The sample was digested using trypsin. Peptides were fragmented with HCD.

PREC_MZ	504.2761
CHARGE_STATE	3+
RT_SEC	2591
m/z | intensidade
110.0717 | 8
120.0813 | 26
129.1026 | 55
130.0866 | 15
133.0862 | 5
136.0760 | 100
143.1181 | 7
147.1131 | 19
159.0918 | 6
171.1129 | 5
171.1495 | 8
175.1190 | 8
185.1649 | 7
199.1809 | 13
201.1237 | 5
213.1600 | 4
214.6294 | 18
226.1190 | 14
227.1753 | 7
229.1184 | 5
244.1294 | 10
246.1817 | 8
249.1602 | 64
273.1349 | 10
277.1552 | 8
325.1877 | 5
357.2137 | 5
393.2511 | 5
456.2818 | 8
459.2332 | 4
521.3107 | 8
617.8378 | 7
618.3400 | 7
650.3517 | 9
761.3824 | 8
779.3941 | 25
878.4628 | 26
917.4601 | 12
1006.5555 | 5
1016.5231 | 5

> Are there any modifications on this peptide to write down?
No, none.

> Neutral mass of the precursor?
M = (m/z − 1.00728) × 3 = 1509.806 Da.

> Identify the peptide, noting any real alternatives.
1) YILDKVEEGAFVK [0.99]

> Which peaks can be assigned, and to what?
147.1131 y1+ +K
246.1817 y2+ +V
393.2511 y3+ +F
521.3107 y5+ +GA
650.3517 y6+ +E
779.3941 y7+ +E
878.4628 y8+ +V
1006.5555 y9+ +K
617.8378 y11++ +LD
277.1552 b2+ +YI
129.1026 y1-H2O+
130.0866 y1-NH3+
761.3824 y7-H2O+
249.1602 a2+
199.1809 IL-CO internal
201.1237 LD-CO internal
227.1753 IL internal
229.1184 LD internal
244.1294 DK internal
357.2137 LDK internal
456.2818 LDKV internal
120.0813 imm. F
136.0760 imm. Y
618.3400 y11++ iso1